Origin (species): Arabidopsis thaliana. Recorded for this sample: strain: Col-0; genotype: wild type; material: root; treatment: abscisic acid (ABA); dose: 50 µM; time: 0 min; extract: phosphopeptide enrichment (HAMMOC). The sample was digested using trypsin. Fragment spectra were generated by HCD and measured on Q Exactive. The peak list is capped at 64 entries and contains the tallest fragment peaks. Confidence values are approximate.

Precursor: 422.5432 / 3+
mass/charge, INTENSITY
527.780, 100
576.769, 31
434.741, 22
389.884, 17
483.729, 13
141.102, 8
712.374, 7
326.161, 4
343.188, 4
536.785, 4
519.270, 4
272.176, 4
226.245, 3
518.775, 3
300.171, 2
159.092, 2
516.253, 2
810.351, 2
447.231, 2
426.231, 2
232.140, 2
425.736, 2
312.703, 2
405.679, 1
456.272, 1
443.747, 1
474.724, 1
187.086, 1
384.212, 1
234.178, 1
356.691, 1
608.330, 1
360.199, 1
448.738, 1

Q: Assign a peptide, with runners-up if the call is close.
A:
1. IWRPVS(+79.97)SQGR	0.95

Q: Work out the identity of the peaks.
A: 527.780 y_9-H3PO4²⁺ | 576.769 y_9²⁺ | 434.741 y_8-H3PO4²⁺ | 389.884 precursor-H3PO4³⁺ | 483.729 y_8²⁺ | 712.374 y_7-H3PO4 | 343.188 WR internal | 272.176 a_2 | 300.171 b_2 | 159.092 Imm-W | 516.253 y_5-H3PO4 | 810.351 y_7 | 447.231 y_4 | 232.140 y_2 | 405.679 y_7²⁺ | 456.272 b_3 | 474.724 y_8-H2O²⁺ | 356.691 y_7-H3PO4²⁺ | 360.199 y_3